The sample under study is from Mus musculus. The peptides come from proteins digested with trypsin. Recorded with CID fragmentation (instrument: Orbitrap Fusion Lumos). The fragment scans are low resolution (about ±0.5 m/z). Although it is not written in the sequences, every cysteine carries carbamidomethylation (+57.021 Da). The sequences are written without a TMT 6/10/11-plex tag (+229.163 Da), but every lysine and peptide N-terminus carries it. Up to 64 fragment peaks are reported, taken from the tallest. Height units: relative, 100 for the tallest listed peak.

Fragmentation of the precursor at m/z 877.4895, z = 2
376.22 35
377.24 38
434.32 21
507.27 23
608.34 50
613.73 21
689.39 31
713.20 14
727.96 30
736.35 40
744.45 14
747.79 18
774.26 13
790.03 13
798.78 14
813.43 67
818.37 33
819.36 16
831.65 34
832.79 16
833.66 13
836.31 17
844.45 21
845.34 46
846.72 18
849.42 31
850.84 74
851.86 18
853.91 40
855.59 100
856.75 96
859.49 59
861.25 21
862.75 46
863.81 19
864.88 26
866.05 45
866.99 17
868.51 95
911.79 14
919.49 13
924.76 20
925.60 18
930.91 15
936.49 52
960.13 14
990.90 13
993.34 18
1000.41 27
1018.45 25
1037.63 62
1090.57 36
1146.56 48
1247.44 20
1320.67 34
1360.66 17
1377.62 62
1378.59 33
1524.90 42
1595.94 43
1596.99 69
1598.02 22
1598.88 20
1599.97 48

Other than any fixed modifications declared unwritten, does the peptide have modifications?
No, none to report.

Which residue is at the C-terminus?
Lysine (K).

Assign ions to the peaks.
376.22 is y1; 377.24 is b1; 434.32 is b2; 507.27 is y2; 608.34 is y3; 689.39 is y10++ or a4; 736.35 is y4; 818.37 is b5; 819.36 is b5 isotope; 849.42 is y5; 868.51 is precursor-H2O++; 919.49 is y6-NH3; 936.49 is y6; 1000.41 is b7-H2O; 1018.45 is b7; 1037.63 is y7; 1146.56 is b8; 1320.67 is y9; 1360.66 is b10-H2O or y10-NH3; 1377.62 is y10

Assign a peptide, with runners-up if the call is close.
FGPWTSLQTMK
Posterior probability: 99%

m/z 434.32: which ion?
What appears at m/z 434.32 is b2, namely the first 2 residues (FG), charge 1+.

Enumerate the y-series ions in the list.
y1, y2, y3, y4, y5, y6, y7, y9 and y10.